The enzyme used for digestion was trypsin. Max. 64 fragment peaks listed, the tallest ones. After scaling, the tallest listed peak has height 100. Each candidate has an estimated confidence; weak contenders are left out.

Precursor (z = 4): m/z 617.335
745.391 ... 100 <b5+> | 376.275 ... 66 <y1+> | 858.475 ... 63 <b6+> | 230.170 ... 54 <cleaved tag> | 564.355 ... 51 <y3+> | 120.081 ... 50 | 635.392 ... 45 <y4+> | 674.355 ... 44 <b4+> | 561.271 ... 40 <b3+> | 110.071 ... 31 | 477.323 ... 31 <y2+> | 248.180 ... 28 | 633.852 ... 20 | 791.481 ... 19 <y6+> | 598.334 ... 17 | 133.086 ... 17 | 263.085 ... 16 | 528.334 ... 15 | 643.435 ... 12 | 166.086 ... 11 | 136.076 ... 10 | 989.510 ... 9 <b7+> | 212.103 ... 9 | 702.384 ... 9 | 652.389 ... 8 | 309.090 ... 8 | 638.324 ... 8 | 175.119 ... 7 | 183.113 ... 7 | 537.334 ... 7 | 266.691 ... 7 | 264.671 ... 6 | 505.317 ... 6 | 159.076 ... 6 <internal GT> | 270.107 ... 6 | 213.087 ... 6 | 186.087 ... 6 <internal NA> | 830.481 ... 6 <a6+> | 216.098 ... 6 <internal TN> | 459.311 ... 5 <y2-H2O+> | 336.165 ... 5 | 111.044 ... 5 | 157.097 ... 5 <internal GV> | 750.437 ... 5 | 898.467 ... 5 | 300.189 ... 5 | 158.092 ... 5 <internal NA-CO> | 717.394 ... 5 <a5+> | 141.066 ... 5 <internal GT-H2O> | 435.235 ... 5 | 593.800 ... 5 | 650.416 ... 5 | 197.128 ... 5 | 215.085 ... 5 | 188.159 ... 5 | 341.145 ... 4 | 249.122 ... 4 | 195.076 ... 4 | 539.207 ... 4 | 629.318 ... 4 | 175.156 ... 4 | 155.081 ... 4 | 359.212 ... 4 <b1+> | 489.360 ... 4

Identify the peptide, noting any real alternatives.
  [TMT6plex]-ESDLALMTNAGTEIGVASTK[TMT6plex]	secure, 99%